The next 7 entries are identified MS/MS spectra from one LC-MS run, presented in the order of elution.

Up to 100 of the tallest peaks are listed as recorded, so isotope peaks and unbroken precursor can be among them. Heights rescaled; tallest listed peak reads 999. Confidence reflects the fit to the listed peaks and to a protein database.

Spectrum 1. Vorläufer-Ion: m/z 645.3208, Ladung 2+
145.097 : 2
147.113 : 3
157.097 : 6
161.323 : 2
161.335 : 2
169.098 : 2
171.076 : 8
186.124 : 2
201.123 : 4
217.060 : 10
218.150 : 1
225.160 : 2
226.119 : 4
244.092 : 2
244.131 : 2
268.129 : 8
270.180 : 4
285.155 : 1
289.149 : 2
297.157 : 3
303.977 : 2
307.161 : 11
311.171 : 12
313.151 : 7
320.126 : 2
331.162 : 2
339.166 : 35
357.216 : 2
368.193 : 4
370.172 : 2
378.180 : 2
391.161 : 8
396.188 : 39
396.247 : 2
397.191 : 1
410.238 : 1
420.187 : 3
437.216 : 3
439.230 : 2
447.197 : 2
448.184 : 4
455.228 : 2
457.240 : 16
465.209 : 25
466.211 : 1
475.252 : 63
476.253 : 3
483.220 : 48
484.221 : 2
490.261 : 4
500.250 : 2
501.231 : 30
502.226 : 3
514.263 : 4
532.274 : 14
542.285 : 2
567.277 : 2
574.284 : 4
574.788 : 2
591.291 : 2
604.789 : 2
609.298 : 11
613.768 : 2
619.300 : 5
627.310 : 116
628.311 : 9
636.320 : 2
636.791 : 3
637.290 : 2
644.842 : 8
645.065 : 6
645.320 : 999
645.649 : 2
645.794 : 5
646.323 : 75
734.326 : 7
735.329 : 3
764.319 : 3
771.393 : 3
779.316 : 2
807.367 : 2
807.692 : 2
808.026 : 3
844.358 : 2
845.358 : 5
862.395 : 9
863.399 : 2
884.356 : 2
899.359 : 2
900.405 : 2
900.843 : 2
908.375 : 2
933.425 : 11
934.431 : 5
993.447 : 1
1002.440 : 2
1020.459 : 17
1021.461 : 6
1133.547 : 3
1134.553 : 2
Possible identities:
1. GVLSAQDESGQAK (prob. 90%)
Species: Bos taurus
Ions assigned: 147.113 y1 | 218.150 y2 | 490.261 y5 | 619.300 y6 | 734.326 y7 | 862.395 y8 | 933.425 y9 | 1020.459 y10 | 1133.547 y11 | 567.277 y11++ | 157.097 b2 | 270.180 b3 | 357.216 b4 | 201.123 y2-NH3 | 845.358 y8-NH3 | 1002.440 y10-H2O | 502.226 y10-NH3++ | 410.238 b5-H2O | 636.320 p-H2O++ | 645.320 p++ | 735.329 y7 13C | 863.399 y8 13C | 934.431 y9 13C | 1021.461 y10 13C | 1134.553 y11 13C

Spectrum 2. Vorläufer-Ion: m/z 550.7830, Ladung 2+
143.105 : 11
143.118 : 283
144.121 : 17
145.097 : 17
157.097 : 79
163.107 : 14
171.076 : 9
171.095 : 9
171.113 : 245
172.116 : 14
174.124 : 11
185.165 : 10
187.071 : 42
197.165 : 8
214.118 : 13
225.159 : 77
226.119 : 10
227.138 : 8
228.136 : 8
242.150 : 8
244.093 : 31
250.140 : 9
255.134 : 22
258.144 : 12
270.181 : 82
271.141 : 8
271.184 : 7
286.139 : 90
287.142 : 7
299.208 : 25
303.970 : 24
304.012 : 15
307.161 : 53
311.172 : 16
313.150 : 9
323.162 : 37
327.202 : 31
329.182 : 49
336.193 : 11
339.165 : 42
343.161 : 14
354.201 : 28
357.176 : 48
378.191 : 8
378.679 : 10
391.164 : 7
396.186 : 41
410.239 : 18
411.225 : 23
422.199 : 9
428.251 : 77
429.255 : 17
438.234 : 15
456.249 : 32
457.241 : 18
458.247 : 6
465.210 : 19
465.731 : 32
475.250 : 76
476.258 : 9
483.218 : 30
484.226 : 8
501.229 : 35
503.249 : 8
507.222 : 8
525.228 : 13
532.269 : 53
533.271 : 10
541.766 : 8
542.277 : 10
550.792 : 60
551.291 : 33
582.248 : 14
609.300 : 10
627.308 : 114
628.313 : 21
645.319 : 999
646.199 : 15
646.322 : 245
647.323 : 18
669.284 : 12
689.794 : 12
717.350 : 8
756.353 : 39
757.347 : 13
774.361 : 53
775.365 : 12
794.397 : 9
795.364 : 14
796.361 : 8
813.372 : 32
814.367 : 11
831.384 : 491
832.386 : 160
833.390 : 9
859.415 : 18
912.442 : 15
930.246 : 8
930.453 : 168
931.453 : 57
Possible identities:
1. GIAVNEGDTPK (prob. 90%)
Species: Bos taurus
Ions assigned: 859.415 y8 | 930.453 y9 | 465.731 y9++ | 171.113 b2 | 242.150 b3 | 756.353 b8 | 227.138 y2-NH3 | 327.202 y3-H2O | 912.442 y9-H2O | 438.234 b5-NH3 | 143.118 a2 | 343.161 int(VNE) | 144.121 a2 13C | 172.116 b2 13C | 931.453 y9 13C

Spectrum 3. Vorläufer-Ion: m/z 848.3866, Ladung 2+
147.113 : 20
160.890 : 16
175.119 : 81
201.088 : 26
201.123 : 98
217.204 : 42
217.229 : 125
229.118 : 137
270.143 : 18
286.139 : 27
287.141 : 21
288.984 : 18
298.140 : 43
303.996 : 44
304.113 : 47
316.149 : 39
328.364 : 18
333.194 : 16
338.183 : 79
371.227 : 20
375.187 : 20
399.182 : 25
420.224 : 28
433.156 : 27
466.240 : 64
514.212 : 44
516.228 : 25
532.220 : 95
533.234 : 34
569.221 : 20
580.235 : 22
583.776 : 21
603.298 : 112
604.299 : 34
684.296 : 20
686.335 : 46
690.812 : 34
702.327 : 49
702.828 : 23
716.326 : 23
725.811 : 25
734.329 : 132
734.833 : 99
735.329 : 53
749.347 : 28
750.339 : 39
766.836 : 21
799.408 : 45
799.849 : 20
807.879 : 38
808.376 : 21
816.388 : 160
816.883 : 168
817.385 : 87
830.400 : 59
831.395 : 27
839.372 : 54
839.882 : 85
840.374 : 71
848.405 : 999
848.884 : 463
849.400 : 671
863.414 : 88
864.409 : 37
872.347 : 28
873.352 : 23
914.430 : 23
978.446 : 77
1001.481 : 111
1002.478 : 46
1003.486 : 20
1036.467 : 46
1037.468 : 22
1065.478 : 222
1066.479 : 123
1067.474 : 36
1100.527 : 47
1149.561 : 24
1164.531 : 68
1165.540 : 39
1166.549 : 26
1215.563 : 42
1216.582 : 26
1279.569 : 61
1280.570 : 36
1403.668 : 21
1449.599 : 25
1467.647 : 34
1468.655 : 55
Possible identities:
1. VESTDVSDLM[+15.9949]HQYR (prob. 99%)
Ions assigned: 175.119 y1 | 338.183 y2 | 466.240 y3 | 603.298 y4 | 750.339 y5 | 863.414 y6 | 978.446 y7 | 1065.478 y8 | 533.234 y8++ | 1164.531 y9 | 1279.569 y10 | 690.812 y11++ | 1467.647 y12 | 734.329 y12++ | 229.118 b2 | 316.149 b3 | 532.220 b5 | 686.335 y5-CH4SO | 1001.481 y8-CH4SO | 702.327 y12-CH4SO++ | 725.811 y12-NH3++ | 298.140 b3-H2O | 399.182 b4-H2O | 514.212 b5-H2O | 201.123 a2 | 816.388 p-CH4SO++ | 839.372 p-H2O++ | 304.113 int(STD) | 433.156 int(ESTD) | 604.299 y4 13C | 702.828 y12-CH4SO++ 13C | 734.833 y12++ 13C | 735.329 y12++ 13C2 | 816.883 p-CH4SO++ 13C | 817.385 p-CH4SO++ 13C2 | 1002.478 y8-CH4SO 13C | 1003.486 y8-CH4SO 13C2 | 1066.479 y8 13C | 1067.474 y8 13C2 | 1165.540 y9 13C | 1166.549 y9 13C2 | 1280.570 y10 13C | 1468.655 y12 13C

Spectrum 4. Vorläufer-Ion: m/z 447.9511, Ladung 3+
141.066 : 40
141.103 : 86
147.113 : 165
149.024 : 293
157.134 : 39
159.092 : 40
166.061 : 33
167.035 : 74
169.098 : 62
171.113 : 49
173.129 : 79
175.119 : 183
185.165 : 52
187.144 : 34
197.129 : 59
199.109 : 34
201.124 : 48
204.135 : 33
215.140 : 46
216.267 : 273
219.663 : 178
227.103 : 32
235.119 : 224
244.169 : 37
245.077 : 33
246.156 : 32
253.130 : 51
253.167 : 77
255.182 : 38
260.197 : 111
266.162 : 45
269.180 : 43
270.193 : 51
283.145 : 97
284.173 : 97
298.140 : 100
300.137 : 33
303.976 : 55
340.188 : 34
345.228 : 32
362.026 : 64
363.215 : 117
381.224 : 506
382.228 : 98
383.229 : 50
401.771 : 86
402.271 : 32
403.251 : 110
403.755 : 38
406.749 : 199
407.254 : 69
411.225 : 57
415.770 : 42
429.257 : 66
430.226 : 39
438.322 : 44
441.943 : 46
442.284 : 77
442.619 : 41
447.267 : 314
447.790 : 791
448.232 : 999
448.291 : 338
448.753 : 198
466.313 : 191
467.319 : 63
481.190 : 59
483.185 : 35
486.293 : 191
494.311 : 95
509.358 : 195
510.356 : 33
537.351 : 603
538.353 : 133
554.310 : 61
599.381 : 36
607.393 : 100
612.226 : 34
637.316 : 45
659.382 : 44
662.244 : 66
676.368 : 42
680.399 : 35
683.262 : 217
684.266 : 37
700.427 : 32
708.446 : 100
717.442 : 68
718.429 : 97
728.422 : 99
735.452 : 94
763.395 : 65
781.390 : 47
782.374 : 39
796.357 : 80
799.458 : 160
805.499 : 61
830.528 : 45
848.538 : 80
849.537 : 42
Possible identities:
1. IRPVAPTLIPHK (prob. 99%)
Ions assigned: 147.113 y1 | 284.173 y2 | 381.224 y3 | 494.311 y4 | 607.393 y5 | 708.446 y6 | 805.499 y7 | 403.251 y7++ | 270.193 b2 | 466.313 b4 | 537.351 b5 | 269.180 b5++ | 735.452 b7 | 848.538 b8 | 266.162 y2-H2O | 363.215 y3-H2O | 253.167 b2-NH3 | 175.119 b3-H2O++ | 717.442 b7-H2O | 718.429 b7-NH3 | 830.528 b8-H2O | 415.770 b8-H2O++ | 438.322 a4 | 509.358 a5 | 441.943 p-H2O+++ | 383.229 int(APTL) | 382.228 y3 13C | 403.755 y7++ 13C | 467.319 b4 13C | 510.356 a5 13C | 538.353 b5 13C | 849.537 b8 13C

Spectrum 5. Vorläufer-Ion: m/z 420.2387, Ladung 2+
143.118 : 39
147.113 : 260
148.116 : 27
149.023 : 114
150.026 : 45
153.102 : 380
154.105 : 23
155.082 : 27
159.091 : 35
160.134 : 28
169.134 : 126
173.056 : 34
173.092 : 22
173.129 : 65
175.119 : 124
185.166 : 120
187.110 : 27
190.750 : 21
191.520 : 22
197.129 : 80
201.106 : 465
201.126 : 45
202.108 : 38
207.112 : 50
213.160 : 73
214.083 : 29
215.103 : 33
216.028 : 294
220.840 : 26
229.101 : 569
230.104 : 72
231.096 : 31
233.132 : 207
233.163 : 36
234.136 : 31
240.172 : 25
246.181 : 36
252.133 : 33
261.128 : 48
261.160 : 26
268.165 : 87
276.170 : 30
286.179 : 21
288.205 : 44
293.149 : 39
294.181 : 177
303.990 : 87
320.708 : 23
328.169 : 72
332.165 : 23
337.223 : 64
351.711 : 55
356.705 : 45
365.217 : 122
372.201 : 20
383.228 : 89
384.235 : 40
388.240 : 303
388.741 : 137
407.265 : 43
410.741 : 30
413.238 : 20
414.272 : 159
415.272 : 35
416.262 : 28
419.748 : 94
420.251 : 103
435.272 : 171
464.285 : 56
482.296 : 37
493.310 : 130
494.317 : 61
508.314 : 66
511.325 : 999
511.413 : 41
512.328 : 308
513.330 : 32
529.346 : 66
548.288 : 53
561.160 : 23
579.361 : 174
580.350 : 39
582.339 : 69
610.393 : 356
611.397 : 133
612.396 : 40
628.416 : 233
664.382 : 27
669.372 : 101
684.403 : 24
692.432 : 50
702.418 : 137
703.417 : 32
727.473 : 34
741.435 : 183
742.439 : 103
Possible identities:
1. M[+15.9949]LATLFK (prob. 90%)
Species: Bos taurus
Ions assigned: 147.113 y1 | 294.181 y2 | 407.265 y3 | 508.314 y4 | 579.361 y5 | 692.432 y6 | 261.128 b2 | 332.165 b3 | 276.170 y2-H2O | 197.129 b2-CH4SO | 268.165 b3-CH4SO | 482.296 b5-CH4SO | 233.132 a2 | 388.240 p-CH4SO++ | 148.116 y1 13C | 234.136 a2 13C | 388.741 p-CH4SO++ 13C

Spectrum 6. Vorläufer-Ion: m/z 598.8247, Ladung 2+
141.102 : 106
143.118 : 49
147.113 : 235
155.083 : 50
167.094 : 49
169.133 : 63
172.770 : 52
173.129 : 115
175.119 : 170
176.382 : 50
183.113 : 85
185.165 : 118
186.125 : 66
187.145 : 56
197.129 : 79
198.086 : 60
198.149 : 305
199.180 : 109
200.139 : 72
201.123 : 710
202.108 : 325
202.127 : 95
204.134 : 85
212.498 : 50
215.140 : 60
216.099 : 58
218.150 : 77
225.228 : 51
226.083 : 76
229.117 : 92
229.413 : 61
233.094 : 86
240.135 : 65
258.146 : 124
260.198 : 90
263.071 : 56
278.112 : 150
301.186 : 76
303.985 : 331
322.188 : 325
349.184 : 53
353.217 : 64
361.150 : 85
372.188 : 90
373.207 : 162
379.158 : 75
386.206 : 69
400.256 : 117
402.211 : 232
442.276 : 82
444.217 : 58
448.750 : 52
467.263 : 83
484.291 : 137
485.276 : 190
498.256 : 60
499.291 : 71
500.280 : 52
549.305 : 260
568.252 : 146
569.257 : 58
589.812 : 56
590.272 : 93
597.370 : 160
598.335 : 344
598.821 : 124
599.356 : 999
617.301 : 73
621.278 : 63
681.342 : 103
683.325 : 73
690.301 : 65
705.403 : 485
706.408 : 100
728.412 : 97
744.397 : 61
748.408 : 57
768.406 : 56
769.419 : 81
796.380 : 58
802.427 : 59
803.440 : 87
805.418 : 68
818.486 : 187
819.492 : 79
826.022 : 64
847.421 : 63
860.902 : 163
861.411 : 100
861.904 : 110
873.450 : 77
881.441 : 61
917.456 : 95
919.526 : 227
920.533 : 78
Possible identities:
1. YNTIGVNIFR (prob. 99%)
Species: Bos taurus
Ions assigned: 175.119 y1 | 322.188 y2 | 549.305 y4 | 705.403 y6 | 818.486 y7 | 919.526 y8 | 278.112 b2 | 379.158 b3 | 361.150 b3-H2O | 589.812 p-H2O++ | 598.821 p++ | 706.408 y6 13C | 819.492 y7 13C | 920.533 y8 13C

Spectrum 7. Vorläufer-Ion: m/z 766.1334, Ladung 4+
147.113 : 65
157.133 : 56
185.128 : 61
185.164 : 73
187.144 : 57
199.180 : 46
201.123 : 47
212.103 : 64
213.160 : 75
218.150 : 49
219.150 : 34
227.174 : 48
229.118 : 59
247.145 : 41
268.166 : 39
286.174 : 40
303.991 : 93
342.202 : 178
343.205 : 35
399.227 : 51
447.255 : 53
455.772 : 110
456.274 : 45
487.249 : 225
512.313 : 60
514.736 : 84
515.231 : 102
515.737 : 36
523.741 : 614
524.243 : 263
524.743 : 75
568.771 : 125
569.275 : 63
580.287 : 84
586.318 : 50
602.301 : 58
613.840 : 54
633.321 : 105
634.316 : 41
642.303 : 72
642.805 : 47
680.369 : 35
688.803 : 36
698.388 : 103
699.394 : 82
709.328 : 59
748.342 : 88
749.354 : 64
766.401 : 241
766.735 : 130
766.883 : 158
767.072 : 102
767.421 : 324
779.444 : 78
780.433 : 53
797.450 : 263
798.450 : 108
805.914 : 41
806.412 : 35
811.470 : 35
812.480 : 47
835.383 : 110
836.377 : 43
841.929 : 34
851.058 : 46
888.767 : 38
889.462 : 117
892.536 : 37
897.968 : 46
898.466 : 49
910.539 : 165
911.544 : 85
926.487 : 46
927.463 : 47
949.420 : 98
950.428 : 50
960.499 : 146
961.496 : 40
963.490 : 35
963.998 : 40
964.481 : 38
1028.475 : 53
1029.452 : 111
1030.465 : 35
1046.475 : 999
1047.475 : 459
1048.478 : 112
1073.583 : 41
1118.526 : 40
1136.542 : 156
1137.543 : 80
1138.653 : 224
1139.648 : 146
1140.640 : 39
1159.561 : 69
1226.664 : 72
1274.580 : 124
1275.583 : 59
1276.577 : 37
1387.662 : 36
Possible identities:
1. LATLLSTEEGRPHFELMPGSSVYHFDK (prob. 90%)
Ions assigned: 147.113 y1 | 709.328 y5 | 1136.542 y10 | 568.771 y10++ | 185.128 b2 | 286.174 b3 | 586.318 b11++ | 897.968 b16++ | 963.490 b17++ | 1118.526 y10-H2O | 268.166 b3-H2O | 889.462 b16-NH3++ | 157.133 a2 | 569.275 y10++ 13C | 898.466 b16++ 13C | 963.998 b17++ 13C | 1137.543 y10 13C
Another precursor seems to contribute: LVGQGATAVLLDLPNSDGETQAK, 3+, precursor 766.40. Ions: 213.160 b2 | 218.150 y2 | 447.255 y4 | 633.321 y6 | 748.342 y7 | 797.450 b9 | 835.383 y8 | 910.539 b10 | 949.420 y9 | 1046.475 y10 | 1159.561 y11 | 1274.580 y12 | 1387.662 y13

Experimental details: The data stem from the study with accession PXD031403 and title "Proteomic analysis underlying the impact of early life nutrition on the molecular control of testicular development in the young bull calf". Taxon: Bos taurus. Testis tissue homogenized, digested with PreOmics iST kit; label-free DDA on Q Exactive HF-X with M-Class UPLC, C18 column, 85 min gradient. The sample: material: testes parenchyma. Protease used: trypsin. Fragmentation type: HCD.